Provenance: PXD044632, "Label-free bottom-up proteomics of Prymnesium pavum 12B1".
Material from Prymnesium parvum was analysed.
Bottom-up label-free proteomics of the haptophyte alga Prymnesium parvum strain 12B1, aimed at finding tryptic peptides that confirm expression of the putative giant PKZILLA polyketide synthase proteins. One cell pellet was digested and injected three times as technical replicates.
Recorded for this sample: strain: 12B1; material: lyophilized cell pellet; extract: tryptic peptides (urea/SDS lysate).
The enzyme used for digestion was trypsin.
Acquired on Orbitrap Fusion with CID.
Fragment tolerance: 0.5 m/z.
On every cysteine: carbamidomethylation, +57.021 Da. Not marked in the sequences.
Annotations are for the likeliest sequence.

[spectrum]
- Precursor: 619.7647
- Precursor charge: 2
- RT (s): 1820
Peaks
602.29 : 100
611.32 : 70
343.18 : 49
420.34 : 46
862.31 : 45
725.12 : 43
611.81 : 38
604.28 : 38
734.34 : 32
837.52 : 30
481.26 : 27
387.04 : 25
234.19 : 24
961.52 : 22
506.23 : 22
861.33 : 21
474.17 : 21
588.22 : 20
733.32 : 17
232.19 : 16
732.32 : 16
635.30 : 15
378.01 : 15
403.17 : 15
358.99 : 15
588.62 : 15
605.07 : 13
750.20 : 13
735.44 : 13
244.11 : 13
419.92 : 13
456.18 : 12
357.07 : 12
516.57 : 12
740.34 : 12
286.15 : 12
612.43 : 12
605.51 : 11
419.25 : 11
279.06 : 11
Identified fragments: [(232.19, "y2 +GR"), (604.28, "y5 +DEQ"), (733.32, "y6 +E"), (861.33, "y7 +Q"), (279.06, "b2 +YD"), (506.23, "b4 +VQ"), (635.30, "b5 +E"), (750.20, "b6 +D"), (343.18, "y3-17"), (732.32, "b6-18"), (862.31, "b7-17")]
Hits: {"YDVQEDEQGR": "confident"}
Mass error: -5.1 ppm; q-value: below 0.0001; Protein: RING-type E3 ubiquitin transferase (AB1Y20_003868, A0AB34J660); Protein positions: 534-543; Organism: Prymnesium parvum; Measured neutral mass: 1237.515 Da; Order taken from the database: Y1-D2, E7-Q8, G9-R10